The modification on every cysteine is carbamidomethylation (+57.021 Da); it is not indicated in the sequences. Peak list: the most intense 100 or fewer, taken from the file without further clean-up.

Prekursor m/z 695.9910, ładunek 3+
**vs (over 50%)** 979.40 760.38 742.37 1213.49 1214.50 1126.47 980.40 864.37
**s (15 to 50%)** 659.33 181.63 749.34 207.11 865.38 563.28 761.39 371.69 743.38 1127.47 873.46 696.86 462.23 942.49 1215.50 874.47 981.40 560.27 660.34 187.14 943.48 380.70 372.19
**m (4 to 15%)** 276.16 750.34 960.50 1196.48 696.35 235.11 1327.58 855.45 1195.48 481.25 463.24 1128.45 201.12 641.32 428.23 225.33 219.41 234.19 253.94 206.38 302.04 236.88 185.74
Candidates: {"KQDTSVTISFDDGETWEK": "very strong, 99%"}
Chemical formula: C90H136N22O35; Mass error: -1.3 ppm; Explained intensity: 86%; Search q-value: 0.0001; Protein's organism: Saccharomyces cerevisiae; Precursor neutral mass: 2084.951 Da
Peak annotations: internal VT 201.12, internal SF-CO 207.11, internal SF 235.11, y2 276.16, b7-H2O 2+ 371.69, b7-H2O 2+ iso1 372.19, b7 2+ 380.70, b8-H2O 2+ 428.23, y3 462.23, y3 iso1 463.24, b5 560.27, y4 563.28, b6-H2O 641.32, b6 659.33, b6 iso1 660.34, b7-H2O 742.37, b7-H2O iso1 743.38, y6 749.34, y6 iso1 750.34, b7 760.38, b7 iso1 761.39, b8-H2O 855.45, y7 864.37, y7 iso1 865.38, b8 873.46, b8 iso1 874.47, b9-H2O 942.49, b9-NH3 943.48, b9 960.50, y8 979.40, y8 iso1 980.40, y8 iso2 981.40, y9 1126.47, y9 iso1 1127.47, y10-H2O 1195.48, y10-NH3 1196.48, y10 1213.49, y10 iso1 1214.50, y10 iso2 1215.50

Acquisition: The sample under study is from Saccharomyces cerevisiae. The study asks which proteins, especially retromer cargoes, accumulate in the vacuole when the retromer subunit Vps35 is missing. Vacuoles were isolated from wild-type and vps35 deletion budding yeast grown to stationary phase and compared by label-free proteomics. Digested with trypsin. Spectra were acquired by HCD fragmentation; the instrument was Orbitrap Eclipse.